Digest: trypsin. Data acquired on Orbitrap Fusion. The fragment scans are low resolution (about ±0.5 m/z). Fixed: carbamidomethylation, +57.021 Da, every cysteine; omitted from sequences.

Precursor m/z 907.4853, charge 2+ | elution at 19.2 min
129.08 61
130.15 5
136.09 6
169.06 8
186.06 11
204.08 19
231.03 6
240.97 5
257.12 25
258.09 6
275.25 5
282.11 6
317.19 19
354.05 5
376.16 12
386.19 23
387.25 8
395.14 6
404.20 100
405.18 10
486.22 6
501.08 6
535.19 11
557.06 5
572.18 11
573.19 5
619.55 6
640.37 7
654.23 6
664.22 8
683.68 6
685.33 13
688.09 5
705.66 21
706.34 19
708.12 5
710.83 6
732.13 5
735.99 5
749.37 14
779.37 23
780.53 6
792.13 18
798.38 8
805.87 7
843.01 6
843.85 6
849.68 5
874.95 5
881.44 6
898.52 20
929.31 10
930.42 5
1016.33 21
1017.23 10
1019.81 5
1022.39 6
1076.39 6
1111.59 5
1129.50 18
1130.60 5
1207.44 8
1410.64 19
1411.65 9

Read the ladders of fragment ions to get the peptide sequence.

The neutral mass is 1812.956 Da for the 2+ precursor at m/z 907.4853.

y series read C-terminus first; origin at water plus a proton (19.018):
y2 204.08: +185.06 = a gap that could be A + N, or G + K/Q
y3 317.19: +113.11 = L/I
y5 535.19: +218.00 = a gap that could be A + F, or A + M(+15.99), or M + S
y6 664.22: +129.03 = E
y7 792.13: +127.91 = K/Q
y8 929.31: +137.18 = H
y9 1016.33: +87.02 = S
y10 1129.50: +113.17 = L/I
y? 1410.64: +281.14 = an unread stretch
Intact peptide (MH+) less the final y ion: 403.32 = an unread stretch

Here is the b series, read from the N-terminus and starting from a proton (1.007):
b? 129.08: +128.07 = a gap that could be K/Q, or A + G
b? 257.12: +128.04 = K/Q
b? 404.20: +147.08 = F
b? 501.08: +96.88 = P
b? 572.18: +71.10 = A
b? 685.33: +113.15 = L/I
b? 798.38: +113.05 = L/I
b? 1022.39: +224.01 = a gap that could be H + S

So far the sequence reads [gap 128.07](K/Q)FPALLSH(K/Q)E[gap 218.00]L[gap 185.06], with masses in place of the unread parts. L is written for L/I.

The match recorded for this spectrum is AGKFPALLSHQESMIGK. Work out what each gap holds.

AG weighs 128.059, for the gap of 128.07.
SM weighs 218.073, for the gap of 218.00.
GK weighs 185.116, for the gap of 185.06.
Total: 1812.956 Da calculated, 1812.956 Da from the precursor.

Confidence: 99%
Peaks accounted for: y2 (204.08) | y3 (317.19) | y5 (535.19) | y6 (664.22) | y7 (792.13) | y8 (929.31) | y9 (1016.33) | y10 (1129.50) | y13 (1410.64) | y13²⁺ (705.66) | y14²⁺ (779.37) | b2 (129.08) | b3 (257.12) | b4 (404.20) | b5 (501.08) | b6 (572.18) | b7 (685.33) | b8 (798.38) | b10 (1022.39) | b14²⁺ (749.37) | b15²⁺ (805.87) | y2-H2O (186.06) | y10-H2O (1111.59) | b4-H2O (386.19) | a4 (376.16) | prec-H2O²⁺ (898.52) | b4-H2O isotope (387.25) | b4 isotope (405.18) | b6 isotope (573.19) | y8 isotope (930.42) | y9 isotope (1017.23) | y10 isotope (1130.60) | y13 isotope (1411.65)